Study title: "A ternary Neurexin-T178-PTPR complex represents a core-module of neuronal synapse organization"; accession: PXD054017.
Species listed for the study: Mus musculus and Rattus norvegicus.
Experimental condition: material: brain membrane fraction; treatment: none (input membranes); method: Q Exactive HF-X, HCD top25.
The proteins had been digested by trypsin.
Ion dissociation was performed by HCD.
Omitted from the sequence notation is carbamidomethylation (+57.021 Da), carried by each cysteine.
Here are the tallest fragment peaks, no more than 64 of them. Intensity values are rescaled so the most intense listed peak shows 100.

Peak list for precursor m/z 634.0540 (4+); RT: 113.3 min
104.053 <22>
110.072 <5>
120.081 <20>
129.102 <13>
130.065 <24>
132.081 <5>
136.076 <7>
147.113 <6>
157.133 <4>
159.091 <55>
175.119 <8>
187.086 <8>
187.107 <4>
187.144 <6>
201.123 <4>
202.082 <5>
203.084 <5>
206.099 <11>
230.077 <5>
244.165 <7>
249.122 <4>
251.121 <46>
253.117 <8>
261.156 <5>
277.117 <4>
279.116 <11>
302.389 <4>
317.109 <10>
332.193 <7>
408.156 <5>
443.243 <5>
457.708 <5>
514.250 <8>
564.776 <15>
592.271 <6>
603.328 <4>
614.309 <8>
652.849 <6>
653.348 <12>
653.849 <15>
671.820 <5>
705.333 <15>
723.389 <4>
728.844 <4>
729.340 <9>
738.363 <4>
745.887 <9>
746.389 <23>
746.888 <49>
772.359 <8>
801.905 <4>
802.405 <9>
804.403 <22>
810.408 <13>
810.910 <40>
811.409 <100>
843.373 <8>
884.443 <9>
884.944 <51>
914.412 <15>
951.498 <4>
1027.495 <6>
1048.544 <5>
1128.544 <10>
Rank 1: KWQFDVWSNDVTLANHMEAGGK [99%]
Error: +0.5 ppm; Explained intensity: 36%; Backbone bonds with an ion: 16 of 21; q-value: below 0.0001; Observed mass: 2532.187 Da
Explained peaks: 104.053 -> immonium M | 110.072 -> immonium H | 120.081 -> immonium F | 129.102 -> y1-H2O | 147.113 -> y1 | 159.091 -> immonium W | 187.107 -> y2-NH3 | 261.156 -> y3 | 317.109 -> SND internal | 332.193 -> y4 | 443.243 -> b3 | 457.708 -> y9²⁺ | 514.250 -> y10²⁺ | 564.776 -> y11²⁺ | 592.271 -> y6 | 614.309 -> y12²⁺ | 671.820 -> y13²⁺ | 705.333 -> b5 | 728.844 -> y14²⁺ | 729.340 -> y7 | 772.359 -> y15²⁺ | 804.403 -> b6 | 843.373 -> y8 | 914.412 -> y9 | 1027.495 -> y10 | 1128.544 -> y11